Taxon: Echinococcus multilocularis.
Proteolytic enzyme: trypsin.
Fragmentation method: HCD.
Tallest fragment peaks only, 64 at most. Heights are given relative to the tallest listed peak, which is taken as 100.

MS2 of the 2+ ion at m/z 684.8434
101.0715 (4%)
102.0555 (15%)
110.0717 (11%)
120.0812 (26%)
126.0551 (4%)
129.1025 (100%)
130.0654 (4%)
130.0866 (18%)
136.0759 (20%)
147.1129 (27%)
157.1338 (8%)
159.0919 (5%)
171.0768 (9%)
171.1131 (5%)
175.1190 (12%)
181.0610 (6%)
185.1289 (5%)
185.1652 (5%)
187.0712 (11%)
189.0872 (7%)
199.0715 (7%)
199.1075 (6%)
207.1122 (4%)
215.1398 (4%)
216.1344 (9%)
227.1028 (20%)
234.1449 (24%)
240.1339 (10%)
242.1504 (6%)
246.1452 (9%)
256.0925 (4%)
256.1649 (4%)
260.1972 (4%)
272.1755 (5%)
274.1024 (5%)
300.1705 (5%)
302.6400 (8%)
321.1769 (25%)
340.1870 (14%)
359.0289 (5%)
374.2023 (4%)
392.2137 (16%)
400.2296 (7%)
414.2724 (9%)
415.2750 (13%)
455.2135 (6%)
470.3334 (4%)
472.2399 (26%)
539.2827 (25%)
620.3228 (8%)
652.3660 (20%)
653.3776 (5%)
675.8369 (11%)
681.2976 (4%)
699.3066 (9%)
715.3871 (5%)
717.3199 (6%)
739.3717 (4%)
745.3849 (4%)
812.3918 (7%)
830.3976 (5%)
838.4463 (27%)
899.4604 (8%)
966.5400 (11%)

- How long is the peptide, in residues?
  A total of 12 residues.

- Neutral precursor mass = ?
  (m/z − 1.00728) × 2 = 1367.672 Da.

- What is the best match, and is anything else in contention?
  ESGEKWIFASSK
Confidence: 99%
Also possible: none found

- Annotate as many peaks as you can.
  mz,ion
102.0555,a1
120.0812,Imm-F
129.1025,y1-18
130.0866,y1-17
147.1129,y1
159.0919,Imm-W
187.0712,int. GE
189.0872,a2
199.0715,b2-18
216.1344,y2-18
234.1449,y2
256.0925,b3-18
272.1755,int. WI-28
274.1024,b3
300.1705,int. WI
321.1769,y3
374.2023,y4-18
392.2137,y4
539.2827,y5
620.3228,y11(2+)
652.3660,y6
675.8369,precursor-18(2+)
699.3066,b6-18
717.3199,b6
812.3918,b7-18
830.3976,b7
838.4463,y7
966.5400,y8